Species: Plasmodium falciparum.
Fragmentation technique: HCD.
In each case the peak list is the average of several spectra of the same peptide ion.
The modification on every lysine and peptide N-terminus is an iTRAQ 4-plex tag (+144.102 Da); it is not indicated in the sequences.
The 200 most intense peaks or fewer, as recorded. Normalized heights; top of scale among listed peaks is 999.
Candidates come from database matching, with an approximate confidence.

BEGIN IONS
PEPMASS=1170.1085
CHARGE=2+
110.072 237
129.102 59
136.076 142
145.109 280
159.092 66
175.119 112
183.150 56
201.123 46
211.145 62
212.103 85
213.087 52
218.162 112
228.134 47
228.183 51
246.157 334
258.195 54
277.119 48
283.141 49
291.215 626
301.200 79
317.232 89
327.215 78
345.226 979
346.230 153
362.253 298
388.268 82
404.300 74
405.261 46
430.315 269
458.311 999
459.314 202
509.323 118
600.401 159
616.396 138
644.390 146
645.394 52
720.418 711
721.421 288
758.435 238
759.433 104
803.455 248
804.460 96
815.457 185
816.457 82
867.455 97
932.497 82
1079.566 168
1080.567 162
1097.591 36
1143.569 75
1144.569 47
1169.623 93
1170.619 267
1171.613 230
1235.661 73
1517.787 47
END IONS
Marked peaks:
- y1 +K, 291.215
- y2 +A, 362.253
- y3 +F, 509.323
- y5 +PN, 720.418
- y6 +M(+15.99), 867.455
- y8 +FE, 1143.569
- b1 +T, 246.157
- b2 +V, 345.226
- b3 +I, 458.311
- b4 +W, 644.390
- b5 +N, 758.435
- b6 +G, 815.457
- b9 +PQG, 1097.591
- y6-CH4SO, 803.455
- y7-CH4SO, 932.497
- y8-CH4SO, 1079.566
- y10-CH4SO, 1235.661
- y13-CH4SO, 1517.787
- b2-H2O, 327.215
- a1, 218.162
- a2, 317.232
- a3, 430.315
- a4, 616.396
- int(PN), 212.103
- int(FE), 277.119
- int(GPQ), 283.141
- Imm-W, 159.092
- intact tag, 145.109
- b2 isotope, 346.230
- b3 isotope, 459.314
- b4 isotope, 645.394
- y5 isotope, 721.421
- b5 isotope, 759.433
- y6-CH4SO isotope, 804.460
- b6 isotope, 816.457
- y8-CH4SO isotope, 1080.567
- y8 isotope, 1144.569
Peptide call: TVIWNGPQGVFEM(+15.99)PNFAK
Confidence: 99%
Modifications: oxidation on M13; Molecular formula: C103[13C]6H163N25[15N]2O28S; Theoretical neutral mass: 2338.2024 Da; Intensity explained: 80%; Backbone bonds with an ion: 13 of 17; Species: Plasmodium falciparum; Order not shown by the fragments: P7-G9, F11-E12, P14-N15